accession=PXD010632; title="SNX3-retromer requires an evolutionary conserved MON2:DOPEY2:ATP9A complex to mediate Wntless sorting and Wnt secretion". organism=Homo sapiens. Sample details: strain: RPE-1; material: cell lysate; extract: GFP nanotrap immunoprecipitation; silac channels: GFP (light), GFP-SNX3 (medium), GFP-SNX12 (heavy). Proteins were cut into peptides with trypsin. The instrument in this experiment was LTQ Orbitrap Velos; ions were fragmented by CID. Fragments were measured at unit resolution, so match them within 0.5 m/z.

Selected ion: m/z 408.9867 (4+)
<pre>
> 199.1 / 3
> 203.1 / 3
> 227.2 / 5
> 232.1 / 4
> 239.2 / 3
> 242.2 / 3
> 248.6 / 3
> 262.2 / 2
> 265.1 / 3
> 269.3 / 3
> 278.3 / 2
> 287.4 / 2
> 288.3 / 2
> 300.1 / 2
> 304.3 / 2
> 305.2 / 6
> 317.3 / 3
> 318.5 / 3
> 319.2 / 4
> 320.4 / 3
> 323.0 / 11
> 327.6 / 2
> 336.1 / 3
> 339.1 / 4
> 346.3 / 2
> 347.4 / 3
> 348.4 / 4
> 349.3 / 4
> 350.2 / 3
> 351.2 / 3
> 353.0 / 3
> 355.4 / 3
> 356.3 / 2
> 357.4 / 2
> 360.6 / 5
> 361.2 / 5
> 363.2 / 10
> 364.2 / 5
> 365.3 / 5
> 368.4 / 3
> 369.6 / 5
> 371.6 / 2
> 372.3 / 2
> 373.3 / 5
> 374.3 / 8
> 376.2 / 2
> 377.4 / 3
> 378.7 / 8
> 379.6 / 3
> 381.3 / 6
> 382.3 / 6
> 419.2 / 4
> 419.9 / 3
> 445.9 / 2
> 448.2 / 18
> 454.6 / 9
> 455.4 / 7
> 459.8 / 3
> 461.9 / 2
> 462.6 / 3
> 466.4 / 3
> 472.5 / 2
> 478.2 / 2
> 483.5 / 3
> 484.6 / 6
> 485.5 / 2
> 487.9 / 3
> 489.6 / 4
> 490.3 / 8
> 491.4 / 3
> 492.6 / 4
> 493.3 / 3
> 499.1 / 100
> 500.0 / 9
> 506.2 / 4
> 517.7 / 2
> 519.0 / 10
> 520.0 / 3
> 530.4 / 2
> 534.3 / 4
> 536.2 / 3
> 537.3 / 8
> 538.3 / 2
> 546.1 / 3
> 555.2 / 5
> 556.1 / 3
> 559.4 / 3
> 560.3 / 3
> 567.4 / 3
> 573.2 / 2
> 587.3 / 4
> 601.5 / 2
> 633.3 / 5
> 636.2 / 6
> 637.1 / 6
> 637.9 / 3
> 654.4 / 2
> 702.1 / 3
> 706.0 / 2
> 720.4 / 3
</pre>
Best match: HGR(+10)YLTVAAVFR(+10)GR(+10)
Probability: 99%
Modified residues: a heavy SILAC label on R3, a heavy SILAC label on R12 and a heavy SILAC label on R14
Theoretical neutral mass: 1631.9151 Da
Cleavages seen: 5 of 13
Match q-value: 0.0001
Observed mass: 1631.918 Da
Peak annotations:
* 654.4 = y5
* 363.2 = y6^2
* 448.2 = y8^2
* 499.1 = y9^2
* 361.2 = b3
* 454.6 = b8^2
* 490.3 = b9^2
* 537.3 = y4-H2O